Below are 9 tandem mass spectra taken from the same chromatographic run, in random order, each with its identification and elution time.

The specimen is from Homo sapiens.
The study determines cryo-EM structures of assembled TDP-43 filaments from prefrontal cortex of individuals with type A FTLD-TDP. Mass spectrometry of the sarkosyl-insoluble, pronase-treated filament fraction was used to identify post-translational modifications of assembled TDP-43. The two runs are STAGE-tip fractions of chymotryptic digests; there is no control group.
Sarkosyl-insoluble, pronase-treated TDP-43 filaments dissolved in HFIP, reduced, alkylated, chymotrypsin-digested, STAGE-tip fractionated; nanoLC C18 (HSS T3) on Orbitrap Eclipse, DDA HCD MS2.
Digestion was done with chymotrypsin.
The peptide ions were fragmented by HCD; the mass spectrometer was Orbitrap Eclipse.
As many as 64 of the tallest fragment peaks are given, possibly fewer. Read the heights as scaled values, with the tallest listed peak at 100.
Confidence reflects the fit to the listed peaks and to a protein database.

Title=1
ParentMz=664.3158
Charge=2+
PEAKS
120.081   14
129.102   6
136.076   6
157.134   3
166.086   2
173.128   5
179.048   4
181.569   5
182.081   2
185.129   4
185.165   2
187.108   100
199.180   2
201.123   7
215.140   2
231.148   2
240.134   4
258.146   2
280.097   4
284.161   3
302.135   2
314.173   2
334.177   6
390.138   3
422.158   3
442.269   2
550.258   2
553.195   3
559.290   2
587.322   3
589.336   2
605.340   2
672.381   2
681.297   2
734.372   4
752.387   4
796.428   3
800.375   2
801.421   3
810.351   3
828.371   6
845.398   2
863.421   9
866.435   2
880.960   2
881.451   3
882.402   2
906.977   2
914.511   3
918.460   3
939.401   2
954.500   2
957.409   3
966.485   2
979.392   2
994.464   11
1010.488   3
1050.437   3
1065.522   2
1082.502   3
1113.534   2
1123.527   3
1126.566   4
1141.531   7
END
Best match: ALEKYEEMFPA
ID confidence: 99%
Identified fragments: F immonium at 120.081, Y immonium at 136.076, a2 at 157.134, b2 at 185.129, y2 at 187.108, internal-EK-H2O at 240.134, internal-EK at 258.146, b3 at 314.173, y3 at 334.177, internal-EEM at 390.138, internal-YEE at 422.158, b4 at 442.269, internal-EKYE at 550.258, b5-H2O at 587.322, b5 at 605.340, b6 at 734.372, b7-H2O at 845.398, b7 at 863.421, b8 at 994.464, a9 at 1113.534, b9-H2O at 1123.527, b9 at 1141.531
RT (min): 75.2

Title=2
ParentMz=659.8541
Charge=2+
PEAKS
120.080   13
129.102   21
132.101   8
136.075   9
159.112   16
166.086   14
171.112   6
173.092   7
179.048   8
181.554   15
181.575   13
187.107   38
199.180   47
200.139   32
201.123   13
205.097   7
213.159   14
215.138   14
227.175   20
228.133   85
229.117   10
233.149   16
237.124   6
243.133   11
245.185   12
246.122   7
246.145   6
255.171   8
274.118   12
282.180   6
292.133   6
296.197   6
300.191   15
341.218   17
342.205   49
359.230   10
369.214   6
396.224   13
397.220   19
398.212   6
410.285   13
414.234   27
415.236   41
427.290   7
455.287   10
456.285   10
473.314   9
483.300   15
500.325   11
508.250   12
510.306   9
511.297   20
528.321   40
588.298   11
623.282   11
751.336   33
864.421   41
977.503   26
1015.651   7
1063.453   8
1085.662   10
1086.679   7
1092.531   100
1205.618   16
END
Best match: IIDLLQDREGF
ID confidence: 99%
Identified fragments: F immonium at 120.080, y1 at 166.086, a2 at 199.180, y2-H2O at 205.097, b2 at 227.175, b3 at 342.205, a4 at 427.290, b4 at 455.287, y4 at 508.250, y5 at 623.282, y6 at 751.336, y7 at 864.421, y8 at 977.503, y9 at 1092.531, y10 at 1205.618
RT (min): 94.9

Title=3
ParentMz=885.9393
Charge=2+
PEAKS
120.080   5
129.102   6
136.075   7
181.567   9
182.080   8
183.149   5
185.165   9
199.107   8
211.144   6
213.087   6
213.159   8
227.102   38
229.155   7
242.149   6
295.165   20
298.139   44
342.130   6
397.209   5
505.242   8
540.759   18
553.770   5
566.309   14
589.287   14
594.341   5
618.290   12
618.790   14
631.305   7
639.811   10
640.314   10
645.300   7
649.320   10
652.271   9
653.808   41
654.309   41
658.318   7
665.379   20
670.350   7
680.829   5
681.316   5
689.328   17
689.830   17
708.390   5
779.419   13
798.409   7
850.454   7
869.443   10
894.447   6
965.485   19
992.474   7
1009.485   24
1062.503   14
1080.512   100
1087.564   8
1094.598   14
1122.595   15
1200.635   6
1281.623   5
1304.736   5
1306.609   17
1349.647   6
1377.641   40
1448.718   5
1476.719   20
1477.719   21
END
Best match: APIFHVNADDPEAVIY
ID confidence: 99%
Identified fragments: F immonium at 120.080, Y immonium at 136.075, y1 at 182.080, internal-PI-CO at 183.149, internal-VI-CO at 185.165, internal-PE-CO at 199.107, internal-PI at 211.144, internal-DP at 213.087, internal-VI at 213.159, internal-PE at 227.102, y2 at 295.165, internal-PEA at 298.139, internal-DPE at 342.130, internal-PEAV at 397.209, b10(2+) at 540.759, b5 at 566.309, b11(2+) at 589.287, internal-PIFHV at 594.341, b12-NH3(2+) at 645.300, b12(2+) at 653.808, b12(2+) isotope at 654.309, b6 at 665.379, b13(2+) at 689.328, b13(2+) isotope at 689.830, b7 at 779.419, b8 at 850.454, b9 at 965.485, b10-H2O at 1062.503, b10 at 1080.512, b12 at 1306.609, a13 at 1349.647, b13 at 1377.641, a14 at 1448.718, b14 at 1476.719, b14 isotope at 1477.719
RT (min): 93.8

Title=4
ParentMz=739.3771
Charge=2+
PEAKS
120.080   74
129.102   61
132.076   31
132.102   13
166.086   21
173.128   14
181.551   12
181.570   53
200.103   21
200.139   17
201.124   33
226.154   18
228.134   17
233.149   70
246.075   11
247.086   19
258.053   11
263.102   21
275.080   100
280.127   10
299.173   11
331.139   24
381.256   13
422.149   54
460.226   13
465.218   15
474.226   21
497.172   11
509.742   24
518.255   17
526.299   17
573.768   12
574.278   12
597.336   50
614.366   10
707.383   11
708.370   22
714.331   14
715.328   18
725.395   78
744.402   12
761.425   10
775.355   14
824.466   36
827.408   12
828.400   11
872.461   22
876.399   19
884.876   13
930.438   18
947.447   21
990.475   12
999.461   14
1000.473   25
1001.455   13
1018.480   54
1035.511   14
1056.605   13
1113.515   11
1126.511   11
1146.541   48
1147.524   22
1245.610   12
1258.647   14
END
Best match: NC[+57.0215]FPKQTAAQVTL
ID confidence: 99%
Identified fragments: F immonium at 120.080, y1 at 132.102, internal-VT-CO at 173.128, internal-AQ at 200.103, internal-QV-CO at 200.139, internal-VT at 201.124, internal-PK at 226.154, internal-QV at 228.134, y2 at 233.149, a2 at 247.086, b2-NH3 at 258.053, b2 at 275.080, internal-AQV at 299.173, b3 at 422.149, b8-H2O(2+) at 465.218, b8(2+) at 474.226, b9(2+) at 509.742, internal-PKQTA at 526.299, b10(2+) at 573.768, internal-PKQTAA at 597.336, b6 at 775.355, b7 at 876.399, b8 at 947.447, b9-H2O at 1000.473, b9-NH3 at 1001.455, b9 at 1018.480, y10 at 1056.605, b10 at 1146.541, b11 at 1245.610
RT (min): 56.8

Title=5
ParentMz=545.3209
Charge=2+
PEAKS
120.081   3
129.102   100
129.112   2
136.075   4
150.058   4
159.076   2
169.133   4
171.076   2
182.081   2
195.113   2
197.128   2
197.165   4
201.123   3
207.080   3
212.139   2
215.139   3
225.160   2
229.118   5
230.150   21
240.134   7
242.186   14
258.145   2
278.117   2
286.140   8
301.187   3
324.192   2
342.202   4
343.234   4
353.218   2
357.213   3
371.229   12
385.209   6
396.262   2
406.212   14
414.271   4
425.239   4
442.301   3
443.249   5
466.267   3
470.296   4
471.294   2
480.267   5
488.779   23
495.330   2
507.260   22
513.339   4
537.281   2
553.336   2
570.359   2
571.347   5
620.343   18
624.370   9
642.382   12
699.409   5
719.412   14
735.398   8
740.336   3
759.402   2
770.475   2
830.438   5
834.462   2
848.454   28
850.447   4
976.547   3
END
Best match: IKEVITKAGM
ID confidence: 99%
Identified fragments: y1 at 150.058, y2 at 207.080, b2-NH3 at 225.160, b2 at 242.186, y3 at 278.117, internal-TKA at 301.187, internal-EVI-H2O at 324.192, internal-EVI at 342.202, a3 at 343.234, b3-H2O at 353.218, internal-KEV at 357.213, b3 at 371.229, y4 at 406.212, internal-ITKA at 414.271, a4 at 442.301, internal-EVIT at 443.249, b4 at 470.296, y9-NH3(2+) at 480.267, y9(2+) at 488.779, y5 at 507.260, y6 at 620.343, y7 at 719.412, y8-H2O at 830.438, y8 at 848.454, y9 at 976.547
RT (min): 29.9

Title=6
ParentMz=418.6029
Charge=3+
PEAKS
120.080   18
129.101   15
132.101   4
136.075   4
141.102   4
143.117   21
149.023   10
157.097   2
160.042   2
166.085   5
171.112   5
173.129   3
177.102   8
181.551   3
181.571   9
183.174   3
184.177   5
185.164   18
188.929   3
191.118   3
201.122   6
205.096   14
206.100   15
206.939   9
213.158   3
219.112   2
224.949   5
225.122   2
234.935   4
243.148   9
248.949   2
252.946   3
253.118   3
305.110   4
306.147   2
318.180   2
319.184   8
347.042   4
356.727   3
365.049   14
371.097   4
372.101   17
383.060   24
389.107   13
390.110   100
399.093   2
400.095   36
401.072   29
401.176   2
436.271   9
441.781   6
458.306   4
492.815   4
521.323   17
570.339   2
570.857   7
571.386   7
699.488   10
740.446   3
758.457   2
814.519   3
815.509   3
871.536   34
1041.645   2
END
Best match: LVGIGDKIRGIL
ID confidence: 99%
Identified fragments: y1 at 132.101, a2 at 185.164, b2 at 213.158, y8(2+) at 436.271, y4 at 458.306, y9(2+) at 492.815, y10(2+) at 521.323, y11(2+) at 570.857, y5 at 571.386, y6 at 699.488, y7 at 814.519, y8 at 871.536, y10 at 1041.645
RT (min): 98.3

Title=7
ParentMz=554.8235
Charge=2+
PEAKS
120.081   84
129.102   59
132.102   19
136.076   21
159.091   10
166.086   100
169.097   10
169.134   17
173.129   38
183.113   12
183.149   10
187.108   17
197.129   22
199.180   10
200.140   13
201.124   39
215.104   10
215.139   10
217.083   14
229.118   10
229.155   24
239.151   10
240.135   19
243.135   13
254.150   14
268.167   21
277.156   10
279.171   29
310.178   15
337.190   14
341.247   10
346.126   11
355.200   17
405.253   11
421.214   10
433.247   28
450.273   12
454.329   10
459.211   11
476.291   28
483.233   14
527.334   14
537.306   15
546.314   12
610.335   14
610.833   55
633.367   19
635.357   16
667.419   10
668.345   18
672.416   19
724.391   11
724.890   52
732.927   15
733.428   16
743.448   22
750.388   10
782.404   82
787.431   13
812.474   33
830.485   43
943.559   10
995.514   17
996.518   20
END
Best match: AKLYPVASLF
ID confidence: 99%
Identified fragments: F immonium at 120.081, Y immonium at 136.076, y1 at 166.086, b2-NH3 at 183.113, b2 at 200.140, internal-PVA at 268.167, y2 at 279.171, internal-PVAS at 355.200, internal-KLY at 405.253, b4 at 476.291, parent-NH3(2+) at 546.314, y6 at 633.367, b6 at 672.416, b7 at 743.448, b8-H2O at 812.474, b8 at 830.485, b9 at 943.559
RT (min): 101.0

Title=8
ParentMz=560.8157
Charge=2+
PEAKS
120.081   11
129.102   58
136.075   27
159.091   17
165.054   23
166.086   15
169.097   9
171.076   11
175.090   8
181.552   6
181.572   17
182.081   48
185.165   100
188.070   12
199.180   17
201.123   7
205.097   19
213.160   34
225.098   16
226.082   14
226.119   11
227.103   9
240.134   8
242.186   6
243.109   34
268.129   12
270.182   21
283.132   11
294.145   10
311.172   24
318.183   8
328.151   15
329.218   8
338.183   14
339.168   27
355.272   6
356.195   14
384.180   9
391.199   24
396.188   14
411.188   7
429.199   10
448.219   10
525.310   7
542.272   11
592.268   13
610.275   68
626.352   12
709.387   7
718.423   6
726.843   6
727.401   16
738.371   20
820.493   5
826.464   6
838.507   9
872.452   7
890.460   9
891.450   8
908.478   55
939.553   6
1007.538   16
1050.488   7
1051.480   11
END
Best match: IVGLKPETTY
ID confidence: 99%
Identified fragments: Y immonium at 136.075, y1 at 182.081, a2 at 185.165, b2 at 213.160, internal-PE at 227.103, a3 at 242.186, b3 at 270.182, y2 at 283.132, internal-PET at 328.151, y3 at 384.180, internal-PETT at 429.199, y5-H2O at 592.268, y5 at 610.275, y6 at 738.371, b8-H2O at 820.493, b8 at 838.507, y8-H2O at 890.460, y8-NH3 at 891.450, y8 at 908.478, b9 at 939.553, y9 at 1007.538
RT (min): 50.3

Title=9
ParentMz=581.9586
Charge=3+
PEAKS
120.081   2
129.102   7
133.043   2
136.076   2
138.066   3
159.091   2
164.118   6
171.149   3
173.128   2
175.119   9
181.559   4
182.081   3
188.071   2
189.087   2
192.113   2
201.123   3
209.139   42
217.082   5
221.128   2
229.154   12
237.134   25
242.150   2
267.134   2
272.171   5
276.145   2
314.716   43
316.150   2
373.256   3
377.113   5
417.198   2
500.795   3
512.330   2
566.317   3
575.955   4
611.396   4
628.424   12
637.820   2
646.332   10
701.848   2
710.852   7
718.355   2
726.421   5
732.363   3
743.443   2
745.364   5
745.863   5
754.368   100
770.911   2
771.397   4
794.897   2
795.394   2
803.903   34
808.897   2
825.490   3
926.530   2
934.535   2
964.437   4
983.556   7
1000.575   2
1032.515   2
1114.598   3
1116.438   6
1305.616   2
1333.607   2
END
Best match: HVSEC[+57.0215]MGTVDVRVVR
ID confidence: 99%
Identified fragments: C(cam) immonium at 133.043, internal-TV-CO at 173.128, y1 at 175.119, internal-SE-CO at 189.087, internal-TV at 201.123, a2 at 209.139, internal-SE at 217.082, b2 at 237.134, y5(2+) at 314.716, internal-VSE at 316.150, y3 at 373.256, internal-SEC[+57.0215] at 377.113, y9(2+) at 500.795, y4-NH3 at 512.330, y10(2+) at 566.317, parent-H2O(3+) at 575.955, y5-NH3 at 611.396, y5 at 628.424, y11-NH3(2+) at 637.820, y11(2+) at 646.332, y12-H2O(2+) at 701.848, y12(2+) at 710.852, y6-NH3 at 726.421, y6 at 743.443, y13-H2O(2+) at 745.364, y13-NH3(2+) at 745.863, y13(2+) at 754.368, y14-H2O(2+) at 794.897, y14-NH3(2+) at 795.394, y14(2+) at 803.903, y7-NH3 at 825.490, y8-NH3 at 926.530, y9-NH3 at 983.556, y9 at 1000.575, y10-NH3 at 1114.598, b10 at 1116.438
RT (min): 41.8